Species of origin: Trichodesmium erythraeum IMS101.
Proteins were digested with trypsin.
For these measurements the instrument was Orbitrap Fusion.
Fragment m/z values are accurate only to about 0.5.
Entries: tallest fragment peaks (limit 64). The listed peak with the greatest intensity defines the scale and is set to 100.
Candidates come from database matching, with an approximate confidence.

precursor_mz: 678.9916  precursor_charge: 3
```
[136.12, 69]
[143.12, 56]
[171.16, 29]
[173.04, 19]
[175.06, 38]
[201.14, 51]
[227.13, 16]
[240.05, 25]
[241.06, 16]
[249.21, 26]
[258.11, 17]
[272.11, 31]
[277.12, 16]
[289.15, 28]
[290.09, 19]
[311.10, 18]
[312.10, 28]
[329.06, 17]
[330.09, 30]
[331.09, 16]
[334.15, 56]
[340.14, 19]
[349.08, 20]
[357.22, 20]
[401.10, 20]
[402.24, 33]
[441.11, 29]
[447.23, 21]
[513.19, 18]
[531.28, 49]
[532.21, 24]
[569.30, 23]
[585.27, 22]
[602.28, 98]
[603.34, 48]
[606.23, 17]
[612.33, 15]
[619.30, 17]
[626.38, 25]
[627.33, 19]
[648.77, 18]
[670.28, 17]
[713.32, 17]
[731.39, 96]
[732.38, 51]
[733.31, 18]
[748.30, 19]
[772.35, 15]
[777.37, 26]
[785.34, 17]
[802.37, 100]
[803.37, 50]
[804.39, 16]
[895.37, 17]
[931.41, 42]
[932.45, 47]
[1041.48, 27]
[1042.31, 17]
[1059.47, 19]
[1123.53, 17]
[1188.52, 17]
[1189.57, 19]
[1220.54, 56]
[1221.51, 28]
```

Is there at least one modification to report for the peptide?
No, there is none to report.

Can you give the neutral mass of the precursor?
The value is 2033.953 Da, the product of (m/z − 1.00728) and 3.

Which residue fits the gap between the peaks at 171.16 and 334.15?
The two peaks differ by 162.99; this matches tyrosine (Y), residue mass 163.06.

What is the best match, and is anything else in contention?
AVYIAEEAEQEAEAEINR
Assignment confidence: 99%
Close rivals: none close

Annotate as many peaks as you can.
Imm-Y	136.12
a2	143.12
b2	171.16
y1	175.06
y2-NH3	272.11
y2	289.15
b3	334.15
y3	402.24
b4	447.23
y4	531.28
y5-NH3	585.27
y5	602.28
y5 isotope	603.34
a6	619.30
y6-H2O	713.32
y6	731.39
y6 isotope	732.38
y7-NH3	785.34
y7	802.37
y7 isotope	803.37
y8	931.41
y9-H2O	1041.48
y9-H2O isotope	1042.31
y9	1059.47
y10	1188.52